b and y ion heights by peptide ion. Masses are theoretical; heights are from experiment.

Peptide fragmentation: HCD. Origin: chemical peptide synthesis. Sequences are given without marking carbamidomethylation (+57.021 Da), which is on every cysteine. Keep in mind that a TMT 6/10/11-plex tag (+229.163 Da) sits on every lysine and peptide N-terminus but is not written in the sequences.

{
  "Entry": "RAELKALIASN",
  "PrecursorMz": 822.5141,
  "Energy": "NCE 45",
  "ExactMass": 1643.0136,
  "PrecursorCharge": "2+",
  "Mz": [133.061, 220.093, 386.271, 457.308, 528.850, 564.369, 586.351, 620.911, 677.453, 699.435, 712.971, 756.487, 1056.693, 1058.677, 1127.730, 1240.814],
  "int": [23, 13, 55, 16, 68, 100, 37, 67, 18, 37, 6, 3, 10, 9, 4, 5],
  "ann": ["y1", "y2", "b1", "b2", "b5++", "b6++", "b3", "b7++", "b8++", "b4", "b9++", "b10++", "b5", "y8", "b6", "b7"]
}

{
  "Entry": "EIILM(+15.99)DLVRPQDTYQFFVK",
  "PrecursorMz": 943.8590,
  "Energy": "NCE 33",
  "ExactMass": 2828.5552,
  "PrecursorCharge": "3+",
  "Mz": [359.213, 376.276, 472.297, 475.344, 585.381, 622.413, 664.894, 698.465, 751.398, 769.481, 829.449, 834.963, 878.983, 885.487, 897.540, 935.525, 960.527, 993.038, 1031.048, 1060.603, 1073.611, 1104.582, 1123.098, 1161.651, 1172.680, 1179.640, 1276.677, 1501.789],
  "int": [90, 100, 83, 37, 73, 37, 7, 43, 7, 30, 7, 13, 7, 7, 40, 83, 20, 13, 7, 10, 17, 7, 3, 50, 7, 3, 10, 30],
  "ann": ["b1", "y1", "b2", "y2", "b3", "y3", "b9++", "b4", "y10++", "y4", "y11++", "b12++", "y12++", "b13++", "y5", "y13++", "b6", "y14++", "b15++", "y6", "b7", "b16++", "y16++", "y7", "b8", "y17++", "y8", "y10"]
}

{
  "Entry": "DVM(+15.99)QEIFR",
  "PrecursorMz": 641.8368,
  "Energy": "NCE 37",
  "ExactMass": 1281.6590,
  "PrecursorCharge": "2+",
  "Mz": [175.119, 322.187, 345.197, 435.271, 444.266, 564.314, 591.301, 692.373, 719.360, 848.402, 938.476, 961.486, 1108.555],
  "int": [100, 8, 53, 31, 25, 6, 8, 8, 8, 17, 3, 6, 6],
  "ann": ["y1", "y2", "b1", "y3", "b2", "y4", "b3", "y5", "b4", "b5", "y7", "b6", "b7"]
}

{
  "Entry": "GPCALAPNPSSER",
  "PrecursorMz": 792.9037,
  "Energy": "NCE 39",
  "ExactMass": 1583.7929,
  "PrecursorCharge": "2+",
  "Mz": [175.119, 287.192, 304.162, 384.244, 391.194, 478.226, 544.275, 575.278, 615.312, 689.321, 728.396, 786.374, 799.433, 857.411, 970.495, 1010.529, 1041.532, 1201.563, 1298.616],
  "int": [58, 49, 8, 3, 8, 3, 27, 35, 72, 4, 80, 53, 100, 35, 21, 29, 15, 7, 23],
  "ann": ["y1", "b1", "y2", "b2", "y3", "y4", "b3", "y5", "b4", "y6", "b5", "y7", "b6", "y8", "y9", "b8", "y10", "y11", "y12"]
}

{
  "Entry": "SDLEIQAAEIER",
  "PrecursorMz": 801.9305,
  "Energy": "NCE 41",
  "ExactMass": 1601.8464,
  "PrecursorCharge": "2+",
  "Mz": [175.119, 304.162, 317.202, 417.246, 432.229, 545.313, 617.325, 674.356, 688.362, 787.440, 816.421, 915.498, 929.505, 986.536, 1057.573, 1058.548, 1171.632, 1186.615, 1428.742],
  "int": [89, 8, 16, 27, 88, 21, 7, 100, 11, 33, 7, 20, 13, 11, 7, 10, 17, 6, 4],
  "ann": ["y1", "y2", "b1", "y3", "b2", "b3", "y5", "b4", "y6", "b5", "y7", "b6", "y8", "b7", "b8", "y9", "y10", "b9", "b11"]
}

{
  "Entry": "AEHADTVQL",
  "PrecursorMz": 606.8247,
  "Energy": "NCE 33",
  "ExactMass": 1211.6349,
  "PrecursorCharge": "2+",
  "Mz": [132.102, 260.160, 301.207, 319.677, 359.229, 377.190, 427.714, 430.250, 477.248, 541.277, 567.309, 638.346, 753.373, 854.421, 953.489],
  "int": [2, 20, 1, 9, 2, 52, 100, 7, 28, 37, 13, 10, 16, 17, 22],
  "ann": ["y1", "y2", "b1", "b4++", "y3", "b5++", "b6++", "b2", "b7++", "b8++", "b3", "b4", "b5", "b6", "b7"]
}

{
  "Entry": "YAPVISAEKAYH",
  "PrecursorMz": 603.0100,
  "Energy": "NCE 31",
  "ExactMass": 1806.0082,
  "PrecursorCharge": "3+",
  "Mz": [156.077, 319.140, 374.221, 390.177, 393.234, 438.742, 464.271, 474.261, 517.777, 561.323, 574.319, 660.392, 672.380, 709.426, 744.945, 747.435, 773.476, 826.477, 860.508, 876.478, 947.515, 1034.547, 1060.588],
  "int": [100, 29, 10, 14, 14, 6, 49, 9, 18, 3, 7, 83, 4, 39, 62, 11, 23, 80, 8, 9, 9, 16, 4],
  "ann": ["y1", "y2", "y4++", "y3", "b1", "y5++", "b2", "y6++", "y7++", "b3", "y8++", "b4", "y10++", "b9++", "b10++", "y4", "b5", "b11++", "b6", "y5", "y6", "y7", "b8"]
}

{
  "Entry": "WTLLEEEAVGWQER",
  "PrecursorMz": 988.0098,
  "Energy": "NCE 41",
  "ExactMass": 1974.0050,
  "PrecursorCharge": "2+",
  "Mz": [175.119, 304.162, 416.250, 432.220, 517.297, 618.299, 630.381, 675.321, 743.465, 774.389, 845.426, 872.508, 974.469, 1001.551, 1103.512, 1130.593, 1201.630, 1232.554, 1300.699, 1345.638, 1357.720, 1458.722, 1559.770],
  "int": [78, 12, 90, 13, 100, 10, 78, 33, 50, 17, 58, 55, 35, 37, 39, 38, 29, 32, 11, 30, 8, 26, 36],
  "ann": ["y1", "y2", "b1", "y3", "b2", "y4", "b3", "y5", "b4", "y6", "y7", "b5", "y8", "b6", "y9", "b7", "b8", "y10", "b9", "y11", "b10", "y12", "y13"]
}

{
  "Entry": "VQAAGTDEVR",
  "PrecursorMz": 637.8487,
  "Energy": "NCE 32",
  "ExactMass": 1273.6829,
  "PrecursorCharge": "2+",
  "Mz": [175.119, 274.187, 329.239, 403.230, 457.297, 528.334, 599.371, 656.393, 676.326, 747.363, 757.441, 818.400, 872.468, 946.459, 1001.510, 1100.578],
  "int": [49, 100, 41, 60, 25, 16, 18, 9, 5, 11, 9, 18, 63, 41, 79, 18],
  "ann": ["y1", "y2", "b1", "y3", "b2", "b3", "b4", "b5", "y6", "y7", "b6", "y8", "b7", "y9", "b8", "b9"]
}

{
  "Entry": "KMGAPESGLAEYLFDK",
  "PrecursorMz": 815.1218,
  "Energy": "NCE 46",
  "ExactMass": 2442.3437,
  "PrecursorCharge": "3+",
  "Mz": [294.218, 359.738, 376.276, 388.249, 423.767, 472.294, 491.303, 536.815, 580.331, 587.428, 608.842, 638.371, 665.384, 700.902, 718.469, 751.455, 765.424, 775.490, 846.527, 914.518, 1043.561, 1072.623, 1159.655, 1216.676],
  "int": [13, 9, 100, 38, 47, 8, 33, 53, 41, 32, 80, 39, 16, 9, 13, 15, 4, 25, 26, 5, 3, 4, 2, 6],
  "ann": ["b1++", "b2++", "y1", "b3++", "b4++", "b5++", "y2", "b6++", "b7++", "b1", "b8++", "y3", "b9++", "b10++", "b2", "y4", "b11++", "b3", "b4", "y5", "y6", "b6", "b7", "b8"]
}

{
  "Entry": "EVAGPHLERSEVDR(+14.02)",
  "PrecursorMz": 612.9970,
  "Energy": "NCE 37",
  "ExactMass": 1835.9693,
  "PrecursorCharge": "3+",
  "Mz": [189.135, 359.213, 388.206, 403.230, 410.729, 452.728, 458.281, 467.271, 529.318, 531.793, 586.340, 609.843, 619.305, 626.326, 654.836, 683.393, 690.355, 717.881, 739.889, 767.415, 820.451, 824.928],
  "int": [100, 39, 13, 11, 35, 4, 20, 7, 20, 12, 51, 6, 25, 10, 13, 6, 26, 12, 45, 4, 6, 58],
  "ann": ["y1", "b1", "y6++", "y3", "b6++", "y7++", "b2", "b7++", "b3", "b8++", "b4", "b9++", "y5", "y10++", "y11++", "b5", "y12++", "b11++", "y13++", "b12++", "b6", "b13++"]
}

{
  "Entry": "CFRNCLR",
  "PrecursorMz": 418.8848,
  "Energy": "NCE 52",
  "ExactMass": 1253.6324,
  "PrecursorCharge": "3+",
  "Mz": [175.119, 288.203, 347.189, 390.201, 404.210, 448.234, 537.269, 562.277],
  "int": [100, 19, 16, 69, 4, 10, 10, 15],
  "ann": ["y1", "y2", "b3++", "b1", "b4++", "y3", "b2", "y4"]
}